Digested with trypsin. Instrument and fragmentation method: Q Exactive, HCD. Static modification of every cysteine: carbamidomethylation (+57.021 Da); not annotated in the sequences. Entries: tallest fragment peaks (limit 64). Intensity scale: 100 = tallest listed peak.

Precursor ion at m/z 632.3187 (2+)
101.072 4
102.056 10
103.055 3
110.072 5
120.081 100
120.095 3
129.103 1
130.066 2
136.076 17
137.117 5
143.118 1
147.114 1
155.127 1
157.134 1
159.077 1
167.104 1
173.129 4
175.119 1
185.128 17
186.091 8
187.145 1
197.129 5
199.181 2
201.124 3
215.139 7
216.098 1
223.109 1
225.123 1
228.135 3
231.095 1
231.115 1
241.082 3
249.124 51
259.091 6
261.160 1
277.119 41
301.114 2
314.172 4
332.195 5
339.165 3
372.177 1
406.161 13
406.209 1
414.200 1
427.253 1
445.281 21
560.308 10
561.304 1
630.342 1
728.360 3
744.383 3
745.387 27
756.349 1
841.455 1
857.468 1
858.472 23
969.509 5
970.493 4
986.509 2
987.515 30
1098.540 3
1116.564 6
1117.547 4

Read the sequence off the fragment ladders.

The precursor ion (m/z 632.3187, charge 2+) has a neutral mass of 1262.623 Da.

The y ladder begins at 19.018 (water plus a proton) and is read from the C-terminus:
y1 185.128: +166.110 = R(+10.01)
y2 332.195: +147.067 = F
y3 445.281: +113.086 = L/I
y4 560.308: +115.027 = D
y6 745.387: +185.079 = a gap that could be A + N, or G + Q
y7 858.472: +113.085 = L/I
y8 987.515: +129.043 = E
y9 1116.564: +129.049 = E
Taking the last y ion from MH+ leaves 147.07 = F

Reading from the N-terminal end, the b series starts at a proton (1.007):
b2 277.119: +276.112 = a gap that could be E + F
b3 406.161: +129.042 = E

Sequence with mass gaps: FEEL[185.079]DLFR[+10.0083]. Mass does not tell L from I, so L stands for either.

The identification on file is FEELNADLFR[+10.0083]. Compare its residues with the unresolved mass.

Gap 185.079 -> NA (185.080)
Its calculated mass is 1262.617 Da, and the precursor gives 1262.623.

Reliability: 99%
Explained peaks: y(1) 185.128; y(2) 332.195; y(3) 445.281; y(4) 560.308; y(6) 745.387; y(7) 858.472; y(8) 987.515; y(9) 1116.564; b(2) 277.119; b(3) 406.161; y(6)-NH3 728.360; y(8)-H2O 969.509; y(8)-NH3 970.493; y(9)-H2O 1098.540; a(2) 249.124; int(LN) 228.135; int(EE-H2O) 241.082; int(EE) 259.091; int(LF) 261.160; int(NAD) 301.114; int(EEL) 372.177; int(LNAD) 414.200; E immonium 102.056; F immonium 120.081